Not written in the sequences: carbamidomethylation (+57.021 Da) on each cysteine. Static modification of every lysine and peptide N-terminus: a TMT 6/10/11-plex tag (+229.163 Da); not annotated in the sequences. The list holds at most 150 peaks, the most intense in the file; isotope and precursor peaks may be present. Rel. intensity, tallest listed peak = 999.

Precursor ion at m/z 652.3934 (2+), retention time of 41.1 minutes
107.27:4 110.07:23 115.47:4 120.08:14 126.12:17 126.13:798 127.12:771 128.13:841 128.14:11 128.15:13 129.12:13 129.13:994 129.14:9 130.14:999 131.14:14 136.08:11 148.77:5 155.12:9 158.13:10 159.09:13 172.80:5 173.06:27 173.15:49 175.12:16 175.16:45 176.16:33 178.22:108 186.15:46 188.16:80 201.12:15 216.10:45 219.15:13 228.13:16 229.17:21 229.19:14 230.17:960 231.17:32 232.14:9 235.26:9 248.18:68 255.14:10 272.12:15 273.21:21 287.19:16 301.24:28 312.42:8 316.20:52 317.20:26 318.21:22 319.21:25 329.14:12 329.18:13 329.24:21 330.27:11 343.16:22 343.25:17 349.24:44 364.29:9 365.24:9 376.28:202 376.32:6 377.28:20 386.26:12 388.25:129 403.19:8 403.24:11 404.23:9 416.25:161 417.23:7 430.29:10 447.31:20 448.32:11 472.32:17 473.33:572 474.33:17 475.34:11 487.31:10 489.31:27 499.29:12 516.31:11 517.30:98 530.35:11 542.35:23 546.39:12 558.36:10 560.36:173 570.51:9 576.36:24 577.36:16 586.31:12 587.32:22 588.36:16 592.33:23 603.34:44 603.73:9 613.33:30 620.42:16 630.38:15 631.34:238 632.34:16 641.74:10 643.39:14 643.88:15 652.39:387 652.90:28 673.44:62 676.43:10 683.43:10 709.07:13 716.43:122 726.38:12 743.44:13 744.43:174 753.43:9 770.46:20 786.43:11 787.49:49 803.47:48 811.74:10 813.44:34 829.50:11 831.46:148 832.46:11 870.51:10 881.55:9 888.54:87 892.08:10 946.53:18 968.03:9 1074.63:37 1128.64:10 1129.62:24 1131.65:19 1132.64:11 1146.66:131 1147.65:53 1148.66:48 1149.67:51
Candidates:
1) WTNLSPK (prob. 0.99)
Elemental formula: C55[13C]8H100N12[15N]2O15 | Calculated monoisotopic mass: 1302.7702 Da | Cleavages seen: 6 of 6 | Protein match: Superoxide dismutase [Mn], mitochondrial (Sod2, P09671) | Position in protein: 102-108 | Precursor neutral mass: 1302.772 Da | Specificity: one end was not made by the enzyme
Assigned peaks:
ion	m/z
reporter	126.12
reporter	126.13
reporter	127.12
reporter	128.13
reporter	129.13
reporter	129.14
reporter	130.14
reporter	131.14
Imm-W	159.09
internal LS	201.12
internal TN	216.10
internal NL	228.13
intact tag	230.17
intact tag M+1	231.17
internal TNL	329.18
y1	376.28
y1 M+1	377.28
a1	388.25
b1	416.25
y2	473.33
y2 M+1	474.33
y2 M+2	475.34
a2	489.31
b2-H2O	499.29
b2	517.30
y3-H2O	542.35
y3	560.36
a3	603.34
b3-H2O	613.33
b3	631.34
parent-H2O++	643.39
parent-NH3++	643.88
parent++	652.39
parent++ M+1	652.90
y4	673.44
a4	716.43
b4	744.43
y5-NH3	770.46
y5	787.49
b5-H2O	813.44
b5	831.46
b5 M+1	832.46
y6	888.54

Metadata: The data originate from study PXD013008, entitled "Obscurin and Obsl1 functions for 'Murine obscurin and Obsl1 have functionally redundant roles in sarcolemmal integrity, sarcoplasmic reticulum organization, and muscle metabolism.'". Source species: Mus musculus. enzyme=trypsin. The peptide ions were fragmented by HCD; the mass spectrometer was LTQ Orbitrap Elite.